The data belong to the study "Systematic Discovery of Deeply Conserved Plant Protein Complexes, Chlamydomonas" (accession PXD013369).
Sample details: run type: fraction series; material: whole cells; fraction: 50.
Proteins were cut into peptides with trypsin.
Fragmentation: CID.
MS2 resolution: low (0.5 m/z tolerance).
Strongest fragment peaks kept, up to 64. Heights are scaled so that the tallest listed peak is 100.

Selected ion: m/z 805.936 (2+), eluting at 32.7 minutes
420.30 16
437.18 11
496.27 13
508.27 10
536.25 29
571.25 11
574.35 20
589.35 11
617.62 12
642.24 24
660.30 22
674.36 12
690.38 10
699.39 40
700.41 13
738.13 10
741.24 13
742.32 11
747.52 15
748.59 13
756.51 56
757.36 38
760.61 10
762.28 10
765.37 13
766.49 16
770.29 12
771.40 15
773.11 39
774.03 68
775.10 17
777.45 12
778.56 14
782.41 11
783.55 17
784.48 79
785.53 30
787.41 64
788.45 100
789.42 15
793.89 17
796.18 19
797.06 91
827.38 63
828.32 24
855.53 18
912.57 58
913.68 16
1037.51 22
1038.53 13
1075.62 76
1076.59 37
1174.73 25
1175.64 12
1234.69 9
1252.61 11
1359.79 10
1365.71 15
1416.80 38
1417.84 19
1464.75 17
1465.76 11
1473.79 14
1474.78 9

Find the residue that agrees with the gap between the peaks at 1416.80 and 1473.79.
Observed difference: 56.99. Matching residue: glycine (G). Residue mass: 57.02.

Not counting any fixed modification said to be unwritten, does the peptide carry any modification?
No reportable modification.

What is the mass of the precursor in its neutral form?
(m/z − 1.00728) × 2 = 1609.857 Da.

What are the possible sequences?
1) HGGGQVYGAPIGGTLVK (0.99)

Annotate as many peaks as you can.
574.35: y6 | 784.48: y8 | 855.53: y9 | 912.57: y10 | 1075.62: y11 | 1174.73: y12 | 1359.79: y14 | 1416.80: y15 | 1473.79: y16 | 437.18: b5 | 536.25: b6 | 699.39: b7 | 827.38: b9 | 1037.51: b11 | 1252.61: b14 | 1365.71: b15 | 1464.75: b16 | 766.49: y8-18 | 1234.69: b14-18 | 508.27: a6 | 797.06: parent-18^2+ | 700.41: b7 isotope | 785.53: y8 isotope | 828.32: b9 isotope | 913.68: y10 isotope | 1038.53: b11 isotope | 1076.59: y11 isotope | 1175.64: y12 isotope | 1417.84: y15 isotope | 1465.76: b16 isotope | 1474.78: y16 isotope

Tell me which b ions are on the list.
b5, b6, b7, b9, b11, b14, b15 and b16.

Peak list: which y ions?
y6, y8, y9, y10, y11, y12, y14, y15 and y16.

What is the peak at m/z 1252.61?
The peak at m/z 1252.61 is assigned to b14, which represents the first 14 residues (HGGGQVYGAPIGGT), charge 1+.

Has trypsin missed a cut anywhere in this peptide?
No, none.